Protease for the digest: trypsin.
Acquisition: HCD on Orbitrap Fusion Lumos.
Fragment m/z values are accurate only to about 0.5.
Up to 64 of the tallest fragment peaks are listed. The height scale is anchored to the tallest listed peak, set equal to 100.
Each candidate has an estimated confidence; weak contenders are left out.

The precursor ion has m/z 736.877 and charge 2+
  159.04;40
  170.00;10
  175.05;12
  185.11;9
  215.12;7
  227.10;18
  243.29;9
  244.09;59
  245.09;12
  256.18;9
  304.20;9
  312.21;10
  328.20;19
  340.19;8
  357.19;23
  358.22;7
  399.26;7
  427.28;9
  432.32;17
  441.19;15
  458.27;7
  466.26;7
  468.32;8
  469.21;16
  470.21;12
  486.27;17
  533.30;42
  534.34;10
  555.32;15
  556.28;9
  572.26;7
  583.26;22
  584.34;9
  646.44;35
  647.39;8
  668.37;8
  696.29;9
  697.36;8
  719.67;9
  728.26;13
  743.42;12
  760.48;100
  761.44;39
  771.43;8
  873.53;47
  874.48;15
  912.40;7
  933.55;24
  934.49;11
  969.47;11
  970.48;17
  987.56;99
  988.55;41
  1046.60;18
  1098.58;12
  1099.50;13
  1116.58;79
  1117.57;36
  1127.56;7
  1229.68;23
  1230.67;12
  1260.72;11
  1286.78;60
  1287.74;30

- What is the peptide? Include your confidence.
    WGLENLNLTQER (99%)

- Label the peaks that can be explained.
    175.05 y1
  244.09 b2
  304.20 y2
  357.19 b3
  358.22 b3 iso1
  432.32 y3
  458.27 a4
  468.32 b4-H2O
  486.27 b4
  533.30 y4
  534.34 y4 iso1
  572.26 a5
  583.26 b5-NH3
  584.34 b5-NH3 iso1
  646.44 y5
  647.39 y5 iso1
  696.29 b6-NH3
  743.42 y6-NH3
  760.48 y6
  761.44 y6 iso1
  873.53 y7
  874.48 y7 iso1
  912.40 a8
  970.48 y8-NH3
  987.56 y8
  988.55 y8 iso1
  1098.58 y9-H2O
  1116.58 y9
  1117.57 y9 iso1
  1229.68 y10
  1230.67 y10 iso1
  1286.78 y11
  1287.74 y11 iso1

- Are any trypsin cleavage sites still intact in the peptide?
  No site was missed.

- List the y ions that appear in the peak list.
  y1, y2, y3, y4, y5, y6, y7, y8, y9, y10 and y11.